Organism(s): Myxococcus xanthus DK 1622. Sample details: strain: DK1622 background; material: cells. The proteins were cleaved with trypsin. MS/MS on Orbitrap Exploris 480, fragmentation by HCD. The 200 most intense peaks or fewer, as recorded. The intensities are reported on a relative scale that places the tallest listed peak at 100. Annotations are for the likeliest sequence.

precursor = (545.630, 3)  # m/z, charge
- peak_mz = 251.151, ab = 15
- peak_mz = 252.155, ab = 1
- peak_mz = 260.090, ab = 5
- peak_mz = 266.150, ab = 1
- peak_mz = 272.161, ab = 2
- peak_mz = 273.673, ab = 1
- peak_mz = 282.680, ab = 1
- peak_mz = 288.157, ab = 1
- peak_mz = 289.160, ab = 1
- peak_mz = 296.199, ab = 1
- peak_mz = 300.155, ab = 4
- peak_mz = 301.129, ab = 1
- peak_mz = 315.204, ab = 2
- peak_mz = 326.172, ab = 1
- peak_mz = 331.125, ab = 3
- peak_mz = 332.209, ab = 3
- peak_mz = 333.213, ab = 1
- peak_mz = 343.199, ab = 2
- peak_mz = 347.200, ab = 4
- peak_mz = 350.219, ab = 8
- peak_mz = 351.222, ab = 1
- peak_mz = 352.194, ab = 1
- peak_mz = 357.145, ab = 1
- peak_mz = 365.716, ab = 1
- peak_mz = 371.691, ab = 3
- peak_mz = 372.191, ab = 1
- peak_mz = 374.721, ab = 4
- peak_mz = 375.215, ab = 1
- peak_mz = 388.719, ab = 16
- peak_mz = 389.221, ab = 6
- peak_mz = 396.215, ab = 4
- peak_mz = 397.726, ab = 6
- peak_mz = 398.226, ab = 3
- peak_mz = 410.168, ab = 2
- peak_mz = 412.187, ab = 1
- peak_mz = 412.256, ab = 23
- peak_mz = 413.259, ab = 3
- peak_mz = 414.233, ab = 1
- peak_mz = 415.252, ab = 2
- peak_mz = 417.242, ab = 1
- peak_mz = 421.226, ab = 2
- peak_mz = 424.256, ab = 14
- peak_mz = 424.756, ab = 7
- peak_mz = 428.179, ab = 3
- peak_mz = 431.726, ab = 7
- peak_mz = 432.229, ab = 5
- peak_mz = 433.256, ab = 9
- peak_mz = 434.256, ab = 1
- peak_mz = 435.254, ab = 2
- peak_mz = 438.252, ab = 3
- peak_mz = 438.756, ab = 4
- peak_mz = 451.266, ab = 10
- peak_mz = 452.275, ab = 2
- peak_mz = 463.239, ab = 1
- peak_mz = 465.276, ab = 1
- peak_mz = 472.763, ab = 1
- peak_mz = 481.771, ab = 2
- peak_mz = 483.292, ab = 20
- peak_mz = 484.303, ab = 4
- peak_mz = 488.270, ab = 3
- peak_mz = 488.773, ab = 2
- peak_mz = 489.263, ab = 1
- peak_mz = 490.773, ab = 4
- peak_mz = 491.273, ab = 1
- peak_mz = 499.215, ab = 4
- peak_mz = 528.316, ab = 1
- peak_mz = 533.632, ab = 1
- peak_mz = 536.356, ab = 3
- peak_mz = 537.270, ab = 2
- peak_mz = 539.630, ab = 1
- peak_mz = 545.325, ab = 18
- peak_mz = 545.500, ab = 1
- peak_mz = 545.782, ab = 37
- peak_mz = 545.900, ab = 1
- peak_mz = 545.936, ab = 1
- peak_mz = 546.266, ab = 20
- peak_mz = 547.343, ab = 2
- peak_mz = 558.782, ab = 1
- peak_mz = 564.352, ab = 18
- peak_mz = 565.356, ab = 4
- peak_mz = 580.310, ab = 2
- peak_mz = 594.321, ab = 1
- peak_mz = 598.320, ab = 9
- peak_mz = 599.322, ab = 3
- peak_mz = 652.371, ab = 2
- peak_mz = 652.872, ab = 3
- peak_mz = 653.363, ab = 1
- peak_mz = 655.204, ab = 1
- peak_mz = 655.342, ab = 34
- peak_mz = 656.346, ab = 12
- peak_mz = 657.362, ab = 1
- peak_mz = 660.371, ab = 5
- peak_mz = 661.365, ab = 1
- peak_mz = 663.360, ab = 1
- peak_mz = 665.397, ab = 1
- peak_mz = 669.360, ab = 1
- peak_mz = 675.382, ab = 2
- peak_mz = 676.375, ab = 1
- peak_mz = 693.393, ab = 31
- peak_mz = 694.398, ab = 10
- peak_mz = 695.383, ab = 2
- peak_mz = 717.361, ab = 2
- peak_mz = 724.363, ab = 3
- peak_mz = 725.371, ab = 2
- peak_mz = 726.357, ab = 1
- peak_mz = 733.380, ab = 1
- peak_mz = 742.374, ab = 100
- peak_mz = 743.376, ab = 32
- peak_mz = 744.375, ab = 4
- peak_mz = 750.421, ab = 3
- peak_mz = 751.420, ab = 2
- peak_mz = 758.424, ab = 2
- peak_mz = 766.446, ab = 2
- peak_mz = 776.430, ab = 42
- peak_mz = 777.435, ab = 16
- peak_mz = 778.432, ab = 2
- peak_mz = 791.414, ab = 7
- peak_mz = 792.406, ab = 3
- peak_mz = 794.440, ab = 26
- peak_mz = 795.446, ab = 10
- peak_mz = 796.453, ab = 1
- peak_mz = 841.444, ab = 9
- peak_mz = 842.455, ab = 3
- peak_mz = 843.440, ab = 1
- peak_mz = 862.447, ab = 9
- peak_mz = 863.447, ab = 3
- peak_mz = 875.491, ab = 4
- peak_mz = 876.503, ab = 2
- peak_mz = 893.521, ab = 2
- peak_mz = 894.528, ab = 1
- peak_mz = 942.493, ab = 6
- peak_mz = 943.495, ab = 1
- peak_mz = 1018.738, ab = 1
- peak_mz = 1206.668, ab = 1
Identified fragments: 251.151 is b2 | 252.155 is b2 M+1 | 260.090 is internal SGD | 266.150 is internal PAP | 273.673 is b5-H2O^2 | 282.680 is b5^2 | 288.157 is internal TVS | 315.204 is y3 | 331.125 is internal SGDA | 332.209 is b3-H2O | 333.213 is b3-H2O M+1 | 347.200 is b6^2 | 350.219 is b3 | 351.222 is b3 M+1 | 371.691 is y8^2 | 372.191 is y8^2 M+1 | 388.719 is b7-H2O^2 | 389.221 is b7-H2O^2 M+1 | 397.726 is b7^2 | 398.226 is b7^2 M+1 | 412.256 is y4 | 413.259 is y4 M+1 | 421.226 is y9^2 | 433.256 is b4-H2O | 434.256 is b4-H2O M+1 | 438.252 is b8-H2O^2 | 451.266 is b4 | 463.239 is y10-NH3^2 | 481.771 is b9-H2O^2 | 483.292 is y5 | 490.773 is b9^2 | 491.273 is b9^2 M+1 | 536.356 is a5 | 539.630 is precursor-H2O^3 | 564.352 is b5 | 565.356 is b5 M+1 | 580.310 is y6-H2O | 598.320 is y6 | 599.322 is y6 M+1 | 655.342 is y7 | 656.346 is y7 M+1 | 665.397 is a6 | 675.382 is b6-H2O | 693.393 is b6 | 694.398 is b6 M+1 | 724.363 is y8-H2O | 725.371 is y8-H2O M+1 | 742.374 is y8 | 743.376 is y8 M+1 | 744.375 is y8 M+2 | 766.446 is a7 | 776.430 is b7-H2O | 777.435 is b7-H2O M+1 | 778.432 is b7-H2O M+2 | 794.440 is b7 | 795.446 is b7 M+1 | 796.453 is b7 M+2 | 841.444 is y9 | 842.455 is y9 M+1 | 875.491 is b8-H2O | 893.521 is b8 | 894.528 is b8 M+1 | 942.493 is y10 | 943.495 is y10 M+1
ID: HLVTLETVSGDAPAPK (99%)
PTMs: none | Calculated mass: 1633.8675 Da | Backbone bonds with an ion: 12 of 15 | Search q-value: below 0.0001 | Protein match: Large ribosomal subunit protein uL30 (rpmD, Q1D757) | Species: Myxococcus xanthus | Order taken from the database: H1-L2, A14-K16